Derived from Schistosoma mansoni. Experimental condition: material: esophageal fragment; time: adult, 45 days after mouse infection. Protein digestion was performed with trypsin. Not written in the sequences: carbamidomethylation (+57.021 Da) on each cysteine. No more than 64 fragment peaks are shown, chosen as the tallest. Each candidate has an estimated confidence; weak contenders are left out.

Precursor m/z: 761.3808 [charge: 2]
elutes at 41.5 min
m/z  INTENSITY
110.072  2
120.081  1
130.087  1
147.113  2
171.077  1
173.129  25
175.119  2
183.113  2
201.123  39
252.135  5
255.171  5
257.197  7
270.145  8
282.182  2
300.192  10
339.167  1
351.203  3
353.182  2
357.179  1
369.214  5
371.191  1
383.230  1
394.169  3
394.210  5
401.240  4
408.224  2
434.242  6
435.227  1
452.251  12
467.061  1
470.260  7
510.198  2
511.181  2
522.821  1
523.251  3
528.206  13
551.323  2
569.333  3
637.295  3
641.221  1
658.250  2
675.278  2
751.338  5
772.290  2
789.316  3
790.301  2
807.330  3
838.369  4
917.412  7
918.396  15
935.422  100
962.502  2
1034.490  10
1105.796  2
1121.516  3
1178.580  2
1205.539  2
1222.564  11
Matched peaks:
147.113  y1 +K
408.224  y3 +FN
523.251  y4 +D
637.295  y5 +N
751.338  y6 +N
838.369  y7 +S
935.422  y8 +P
1034.490  y9 +V
1121.516  y10 +S
1222.564  y11 +T
201.123  b2 +SL
300.192  b3 +V
401.240  b4 +T
130.087  y1-NH3
917.412  y8-H2O
918.396  y8-NH3
1205.539  y11-NH3
183.113  b2-H2O
282.182  b3-H2O
383.230  b4-H2O
470.260  b5-H2O
569.333  b6-H2O
173.129  a2
371.191  internal SVPS
528.206  internal PSNND
675.278  internal PSNNDF
120.081  F immonium
Top candidate: SLVTSVPSNNDFNK [very strong]
PTMs: none
Molecular formula: C65H104N18O24
Calculated mass: 1520.7471 Da
Precursor error: -0.0 ppm
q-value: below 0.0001
Measured neutral mass: 1520.747 Da
Residues whose order the peaks leave open: S1-L2, F12-N13